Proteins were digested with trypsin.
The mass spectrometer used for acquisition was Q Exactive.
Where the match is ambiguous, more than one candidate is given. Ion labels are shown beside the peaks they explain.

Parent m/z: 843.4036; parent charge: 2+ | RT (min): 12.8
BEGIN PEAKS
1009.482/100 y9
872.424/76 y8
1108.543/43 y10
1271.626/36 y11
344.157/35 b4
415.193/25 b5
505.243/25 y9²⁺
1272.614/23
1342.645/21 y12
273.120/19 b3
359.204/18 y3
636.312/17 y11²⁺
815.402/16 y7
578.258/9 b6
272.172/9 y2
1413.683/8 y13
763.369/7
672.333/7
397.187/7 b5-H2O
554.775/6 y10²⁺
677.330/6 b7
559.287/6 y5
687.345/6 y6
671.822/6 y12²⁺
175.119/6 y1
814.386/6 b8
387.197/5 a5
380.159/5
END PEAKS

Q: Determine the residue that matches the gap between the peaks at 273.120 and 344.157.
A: The two peaks differ by 71.037; this matches alanine (A), residue mass 71.037.

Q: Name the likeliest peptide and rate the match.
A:
* GSQAAYVHGQQAESPR (firm, 99%)

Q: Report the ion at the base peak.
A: The ion y9 gives the peak at m/z 1009.482; it corresponds to the last 9 residues (HGQQAESPR), charge 1+.

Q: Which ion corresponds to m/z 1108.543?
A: What appears at m/z 1108.543 is y10, namely the last 10 residues (VHGQQAESPR), charge 1+.

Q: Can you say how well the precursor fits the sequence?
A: The theoretical value, m/z 843.4031, yields a relative error of +0.5 ppm.